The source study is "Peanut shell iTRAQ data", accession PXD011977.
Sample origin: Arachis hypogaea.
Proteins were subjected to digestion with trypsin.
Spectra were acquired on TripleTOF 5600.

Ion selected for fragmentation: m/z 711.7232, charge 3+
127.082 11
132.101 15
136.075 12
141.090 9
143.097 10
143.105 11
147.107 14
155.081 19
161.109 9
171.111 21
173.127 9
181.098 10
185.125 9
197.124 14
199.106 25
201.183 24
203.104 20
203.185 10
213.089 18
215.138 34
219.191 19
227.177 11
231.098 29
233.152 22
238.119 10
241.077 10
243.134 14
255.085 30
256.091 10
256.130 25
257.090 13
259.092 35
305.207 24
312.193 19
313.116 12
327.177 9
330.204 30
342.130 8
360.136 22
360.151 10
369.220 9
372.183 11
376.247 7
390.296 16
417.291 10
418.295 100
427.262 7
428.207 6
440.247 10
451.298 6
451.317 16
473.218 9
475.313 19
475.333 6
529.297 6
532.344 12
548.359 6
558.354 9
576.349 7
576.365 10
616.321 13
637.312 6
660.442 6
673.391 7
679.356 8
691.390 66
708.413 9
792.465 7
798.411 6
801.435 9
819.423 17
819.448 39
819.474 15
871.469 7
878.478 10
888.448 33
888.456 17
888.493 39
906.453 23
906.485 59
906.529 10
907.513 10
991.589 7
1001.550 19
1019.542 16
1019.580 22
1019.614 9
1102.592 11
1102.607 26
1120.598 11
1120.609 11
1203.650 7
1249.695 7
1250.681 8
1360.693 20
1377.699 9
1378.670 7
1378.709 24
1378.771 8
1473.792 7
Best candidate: [iTRAQ8plex]-IGTDQSLTEEILAAGPTL
Probability correct: 0.99
Modified residues: an iTRAQ 8-plex tag on the N-terminus
Calculated mass: 2132.1519 Da
Matched intensity: 41%
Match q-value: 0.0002
Ions assigned: 132.101 [y1], 215.138 [y2-18], 233.152 [y2], 238.119 [internal-GPT-18], 256.130 [internal-GPT], 312.193 [y3-18], 330.204 [y3], 369.220 [y4-18], 390.296 [a1], 418.295 [b1], 440.247 [y5-18], 475.313 [b2], 529.297 [y6], 558.354 [b3-18], 576.365 [b3], 673.391 [b4-18], 691.390 [b4], 801.435 [b5-18], 819.448 [b5], 888.456 [b6-18], 906.485 [b6], 1001.550 [b7-18], 1019.580 [b7], 1102.607 [b8-18], 1120.609 [b8], 1360.693 [b10-18], 1378.709 [b10], 1473.792 [b11-18]